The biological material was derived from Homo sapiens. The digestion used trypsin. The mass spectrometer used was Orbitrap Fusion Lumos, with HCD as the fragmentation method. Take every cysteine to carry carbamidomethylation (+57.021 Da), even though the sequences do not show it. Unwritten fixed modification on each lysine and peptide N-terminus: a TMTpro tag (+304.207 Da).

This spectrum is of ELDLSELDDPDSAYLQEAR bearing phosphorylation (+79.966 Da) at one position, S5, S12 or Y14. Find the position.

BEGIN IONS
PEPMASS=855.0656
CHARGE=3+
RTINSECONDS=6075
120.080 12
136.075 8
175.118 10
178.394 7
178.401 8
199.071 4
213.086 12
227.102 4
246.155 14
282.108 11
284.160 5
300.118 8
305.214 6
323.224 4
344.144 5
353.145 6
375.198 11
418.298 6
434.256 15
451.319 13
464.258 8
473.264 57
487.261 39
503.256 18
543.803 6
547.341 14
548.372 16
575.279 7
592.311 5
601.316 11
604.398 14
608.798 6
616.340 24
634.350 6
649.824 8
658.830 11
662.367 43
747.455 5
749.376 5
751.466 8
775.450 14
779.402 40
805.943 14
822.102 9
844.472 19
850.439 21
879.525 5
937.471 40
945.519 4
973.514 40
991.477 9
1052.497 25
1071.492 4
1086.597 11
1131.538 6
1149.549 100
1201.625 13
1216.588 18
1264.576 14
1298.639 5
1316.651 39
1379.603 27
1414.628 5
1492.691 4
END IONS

S5 accounts for y8+ at 937.471, y10+ at 1149.549 and y12+ at 1379.603, which S12 cannot do. The evidence from y6+ at 779.402, y8+ at 937.471 and y10+ at 1149.549 fits S5 and not Y14. Site: S5. Peptide: ELDLS(ph)ELDDPDSAYLQEAR.

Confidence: 99%
Annotated peaks:
1149.549 y10+
662.367 b3+
973.514 b6-H3PO4+
937.471 y8+
779.402 y6+
1316.651 b9-H3PO4+
1379.603 y12+
1052.497 y9+
616.340 y5+
850.439 y7+
844.472 b5-H3PO4+
503.256 y4+
434.256 b1+
775.450 b4+
1264.576 y11+
547.341 b2+
246.155 y2+
1201.625 b8-H3PO4+
213.086 int DP
375.198 y3+
282.108 int PDS-H2O
1086.597 b7-H3PO4+
175.118 y1+
300.118 int PDS
136.075 immonium Y
575.279 y10++
1131.538 y10-H2O+
305.214 cleaved tag
1414.628 b9+
344.144 int LDD
747.455 a4+
1492.691 y13+
1071.492 b6+